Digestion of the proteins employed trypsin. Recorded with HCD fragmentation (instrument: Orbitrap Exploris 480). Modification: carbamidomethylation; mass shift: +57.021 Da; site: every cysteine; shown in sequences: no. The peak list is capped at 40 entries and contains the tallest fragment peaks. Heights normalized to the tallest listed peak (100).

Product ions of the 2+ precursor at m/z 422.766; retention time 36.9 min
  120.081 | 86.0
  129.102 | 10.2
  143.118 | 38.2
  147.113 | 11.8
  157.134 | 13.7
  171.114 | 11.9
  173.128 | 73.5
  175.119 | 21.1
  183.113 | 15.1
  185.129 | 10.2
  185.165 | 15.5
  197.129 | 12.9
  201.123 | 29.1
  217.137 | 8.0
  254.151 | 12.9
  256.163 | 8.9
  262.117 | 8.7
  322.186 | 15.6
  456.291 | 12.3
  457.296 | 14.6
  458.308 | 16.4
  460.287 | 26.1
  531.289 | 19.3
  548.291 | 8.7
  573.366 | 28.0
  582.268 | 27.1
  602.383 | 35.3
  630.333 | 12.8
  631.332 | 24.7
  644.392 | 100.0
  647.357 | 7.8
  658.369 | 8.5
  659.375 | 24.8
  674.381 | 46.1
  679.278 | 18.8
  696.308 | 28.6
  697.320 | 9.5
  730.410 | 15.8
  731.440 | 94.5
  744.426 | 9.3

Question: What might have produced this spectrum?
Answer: ISALTALR
Posterior probability: 0.98

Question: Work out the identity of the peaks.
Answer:
mz,ion
173.128,a2
175.119,y1
183.113,b2-H2O
201.123,b2
254.151,b3-H2O
460.287,y4
573.366,y5
731.440,y7

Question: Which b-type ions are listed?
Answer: b2.

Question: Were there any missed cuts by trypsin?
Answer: None.

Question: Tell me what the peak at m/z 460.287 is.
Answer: The peak at m/z 460.287 is the ion y4, which here means the last 4 residues (TALR), charge 1+.